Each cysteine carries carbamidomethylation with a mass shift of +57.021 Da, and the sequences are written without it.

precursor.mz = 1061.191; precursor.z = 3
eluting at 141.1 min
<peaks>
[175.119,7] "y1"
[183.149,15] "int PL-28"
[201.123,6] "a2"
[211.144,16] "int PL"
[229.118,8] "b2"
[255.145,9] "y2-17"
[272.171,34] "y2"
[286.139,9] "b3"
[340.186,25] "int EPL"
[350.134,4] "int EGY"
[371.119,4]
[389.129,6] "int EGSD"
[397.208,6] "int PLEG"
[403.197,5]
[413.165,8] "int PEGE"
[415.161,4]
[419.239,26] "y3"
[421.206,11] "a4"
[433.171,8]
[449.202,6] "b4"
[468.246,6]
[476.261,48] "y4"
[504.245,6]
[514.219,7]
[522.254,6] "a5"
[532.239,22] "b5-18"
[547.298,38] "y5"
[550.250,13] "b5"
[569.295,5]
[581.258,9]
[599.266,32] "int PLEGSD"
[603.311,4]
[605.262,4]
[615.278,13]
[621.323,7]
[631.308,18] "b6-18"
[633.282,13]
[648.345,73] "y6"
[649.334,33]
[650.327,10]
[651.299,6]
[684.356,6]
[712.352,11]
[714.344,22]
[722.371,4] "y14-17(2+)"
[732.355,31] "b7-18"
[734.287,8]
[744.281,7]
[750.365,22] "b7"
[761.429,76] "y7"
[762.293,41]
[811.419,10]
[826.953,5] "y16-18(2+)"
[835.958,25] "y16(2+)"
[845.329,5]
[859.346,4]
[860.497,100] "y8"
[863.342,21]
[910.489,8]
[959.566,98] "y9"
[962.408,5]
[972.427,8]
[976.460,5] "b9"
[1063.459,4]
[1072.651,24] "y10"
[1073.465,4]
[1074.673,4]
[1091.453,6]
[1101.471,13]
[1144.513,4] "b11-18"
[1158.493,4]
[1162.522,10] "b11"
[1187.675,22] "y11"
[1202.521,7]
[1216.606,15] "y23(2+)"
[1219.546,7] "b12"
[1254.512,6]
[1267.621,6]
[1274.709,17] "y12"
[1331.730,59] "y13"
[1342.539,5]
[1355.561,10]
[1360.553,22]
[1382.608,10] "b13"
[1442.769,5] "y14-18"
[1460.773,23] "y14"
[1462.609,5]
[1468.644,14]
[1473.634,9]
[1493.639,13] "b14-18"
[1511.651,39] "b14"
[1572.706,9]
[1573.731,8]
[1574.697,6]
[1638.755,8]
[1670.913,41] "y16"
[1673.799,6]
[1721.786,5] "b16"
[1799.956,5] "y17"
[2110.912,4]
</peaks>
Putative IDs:
#1 VEGYTVTPEGEGYEPLEGSDIVVITAGFPR [99%]
Formula: C143H217N33O49
Theoretical neutral mass: 3180.5503 Da
Explained intensity: 71%
Cleavages seen: 24 of 29
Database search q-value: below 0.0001
Protein match: Malate dehydrogenase 1 (mdh1, O67655)
Residues: 68-97
Residues whose order the peaks leave open: V1-E2, V6-T7, P8-E9, G10-E11, P15-L16
Likely co-fragmented peptide: VGVDLGILTYYDSVSDYDK/2 at m/z 1061.51, with y9 1091.453, y10 1254.512, y11 1355.561, y12 1468.644, y14 1638.755

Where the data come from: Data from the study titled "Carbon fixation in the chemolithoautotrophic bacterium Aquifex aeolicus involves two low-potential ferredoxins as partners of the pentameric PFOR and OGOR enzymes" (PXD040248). The sample was taken from Aquifex aeolicus. Recorded for this sample: strain: VF5; material: cells; medium: SME mineral medium with thiosulfate under H2/CO2; time: late exponential phase; extract: total protein extract (5% SDS), S-Trap digestion. For digestion, trypsin was used. Fragment spectra were generated by HCD and measured on Q Exactive.